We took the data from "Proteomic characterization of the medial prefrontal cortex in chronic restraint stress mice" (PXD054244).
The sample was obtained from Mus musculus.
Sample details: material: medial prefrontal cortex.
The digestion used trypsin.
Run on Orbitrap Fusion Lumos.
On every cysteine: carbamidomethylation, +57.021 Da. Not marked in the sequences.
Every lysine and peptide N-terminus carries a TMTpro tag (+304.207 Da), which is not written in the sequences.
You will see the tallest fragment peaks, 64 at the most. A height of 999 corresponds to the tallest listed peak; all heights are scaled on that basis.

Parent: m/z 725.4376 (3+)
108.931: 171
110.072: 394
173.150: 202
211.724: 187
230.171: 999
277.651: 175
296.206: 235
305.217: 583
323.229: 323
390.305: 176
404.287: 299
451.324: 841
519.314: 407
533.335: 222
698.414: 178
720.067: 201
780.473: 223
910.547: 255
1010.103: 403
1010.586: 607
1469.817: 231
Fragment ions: y1+ (451.324), y6+ (1010.586), b1+ (404.287), b2+ (519.314), b4++ (533.335), tag ion (305.217)
Peptide call: VDKNVTEETVK
Conf.: 0.99
Elemental formula: C77[13C]21H167N17[15N]6O30
Matched intensity: 40%
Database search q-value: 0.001
Protein: Phosphatidylinositol 3,4,5-trisphosphate-dependent Rac exchanger 2 protein (Prex2, Q3LAC4)
Location: 53-63
Measured neutral mass: 2173.291 Da